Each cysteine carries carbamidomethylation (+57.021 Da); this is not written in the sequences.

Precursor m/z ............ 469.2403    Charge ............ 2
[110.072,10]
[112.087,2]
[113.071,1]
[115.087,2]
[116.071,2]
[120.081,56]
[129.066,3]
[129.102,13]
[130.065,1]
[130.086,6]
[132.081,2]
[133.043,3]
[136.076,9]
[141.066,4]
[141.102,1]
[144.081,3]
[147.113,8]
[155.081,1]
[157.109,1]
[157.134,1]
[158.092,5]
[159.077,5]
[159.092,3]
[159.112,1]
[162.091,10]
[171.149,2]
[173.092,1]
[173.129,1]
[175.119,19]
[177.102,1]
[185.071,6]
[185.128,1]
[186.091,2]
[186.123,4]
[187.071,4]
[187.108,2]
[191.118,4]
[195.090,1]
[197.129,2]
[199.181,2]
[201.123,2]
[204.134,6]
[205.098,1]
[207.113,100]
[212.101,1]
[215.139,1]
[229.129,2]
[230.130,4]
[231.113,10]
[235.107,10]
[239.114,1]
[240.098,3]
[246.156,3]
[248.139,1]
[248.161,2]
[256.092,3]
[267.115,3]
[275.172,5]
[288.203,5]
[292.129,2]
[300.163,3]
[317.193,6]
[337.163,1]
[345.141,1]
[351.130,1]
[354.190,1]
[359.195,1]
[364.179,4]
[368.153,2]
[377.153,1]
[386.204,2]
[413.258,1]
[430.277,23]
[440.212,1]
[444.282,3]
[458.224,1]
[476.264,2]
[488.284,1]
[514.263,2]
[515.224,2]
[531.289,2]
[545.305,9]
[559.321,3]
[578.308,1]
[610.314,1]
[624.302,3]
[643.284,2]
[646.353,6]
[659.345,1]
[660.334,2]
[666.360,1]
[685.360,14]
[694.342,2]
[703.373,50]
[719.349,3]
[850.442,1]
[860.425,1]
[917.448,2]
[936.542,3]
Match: SFGTDLAAR
P(correct): 0.99
Precursor mass error: -0.5 ppm | Explained intensity: 60% | Observed mass: 936.466 Da | Order not fixed by the main ion series: none
Peaks accounted for:
imm(R-NH3) 112.087
imm(F) 120.081
internal GT-H2O 141.066
y1-H2O 157.109
internal LA-CO 157.134
y1-NH3 158.092
internal GT 159.077
y1 175.119
internal FG-CO 177.102
internal LA 185.128
internal FG 205.098
a2 207.113
y2-NH3 229.129
b2 235.107
y2 246.156
b3 292.129
y3-NH3 300.163
y3 317.193
y4 430.277
y5 545.305
y6 646.353
y7-H2O 685.360
y7 703.373
y8 850.442

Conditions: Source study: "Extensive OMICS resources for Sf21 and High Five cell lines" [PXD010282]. The study's record names Spodoptera frugiperda and Trichoplusia ni. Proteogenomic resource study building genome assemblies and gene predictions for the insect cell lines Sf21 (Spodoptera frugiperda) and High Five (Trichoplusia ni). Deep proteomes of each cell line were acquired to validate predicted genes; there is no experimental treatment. The sample: strain: Sf21; material: cells; extract: tryptic peptides, high pH reversed-phase prefractionated; method: MaxQuant Andromeda peak list, HCD FTMS. Cleavage enzyme: trypsin. Fragment peaks have been charge-reduced to 1+ wherever their charge could be determined.